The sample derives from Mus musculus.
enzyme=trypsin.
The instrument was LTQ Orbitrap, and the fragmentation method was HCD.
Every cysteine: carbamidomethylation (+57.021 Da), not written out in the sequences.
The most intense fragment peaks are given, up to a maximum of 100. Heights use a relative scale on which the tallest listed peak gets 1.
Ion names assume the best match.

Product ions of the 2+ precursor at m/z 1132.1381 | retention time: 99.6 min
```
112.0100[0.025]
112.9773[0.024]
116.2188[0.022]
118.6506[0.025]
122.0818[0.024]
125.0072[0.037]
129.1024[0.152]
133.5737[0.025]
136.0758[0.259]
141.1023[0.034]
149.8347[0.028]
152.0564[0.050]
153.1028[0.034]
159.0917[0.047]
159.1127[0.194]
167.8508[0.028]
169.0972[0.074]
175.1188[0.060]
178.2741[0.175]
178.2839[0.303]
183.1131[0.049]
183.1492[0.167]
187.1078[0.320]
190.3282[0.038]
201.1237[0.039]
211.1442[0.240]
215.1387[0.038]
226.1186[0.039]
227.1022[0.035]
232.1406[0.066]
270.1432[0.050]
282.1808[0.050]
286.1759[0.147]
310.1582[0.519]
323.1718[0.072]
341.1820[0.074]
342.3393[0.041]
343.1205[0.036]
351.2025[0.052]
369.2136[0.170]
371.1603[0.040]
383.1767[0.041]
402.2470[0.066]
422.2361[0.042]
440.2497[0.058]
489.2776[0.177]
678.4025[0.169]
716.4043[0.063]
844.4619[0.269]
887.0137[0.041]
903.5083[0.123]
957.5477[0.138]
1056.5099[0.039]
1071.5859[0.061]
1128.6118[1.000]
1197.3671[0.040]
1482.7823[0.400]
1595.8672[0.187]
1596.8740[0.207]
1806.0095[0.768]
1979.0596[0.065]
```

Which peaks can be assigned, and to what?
[(175.1188, "y1 +R"), (232.1406, "y2 +G"), (402.2470, "y4 +GL"), (489.2776, "y5 +S"), (716.4043, "y7 +NL"), (844.4619, "y9 +GA"), (957.5477, "y10 +L"), (1071.5859, "y11 +N"), (1128.6118, "y12 +G"), (1482.7823, "y13 +K[Biotin]"), (1595.8672, "y14 +I"), (1806.0095, "y16 +PI"), (903.5083, "y16^2"), (187.1078, "b2 +SV"), (286.1759, "b3 +V"), (169.0972, "b2-H2O"), (369.2136, "b4-H2O"), (440.2497, "b5-H2O"), (159.1127, "a2"), (183.1131, "internal VT-H2O"), (183.1492, "internal PI-CO"), (201.1237, "internal VT"), (211.1442, "internal PI"), (270.1432, "internal TAP"), (282.1808, "internal API"), (678.4025, "internal PIIK[Biotin]"), (1596.8740, "y14 13C")]

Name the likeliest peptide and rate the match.
SVVTAPIIK[Biotin]GNLGANLSGLGR
P(correct): 90%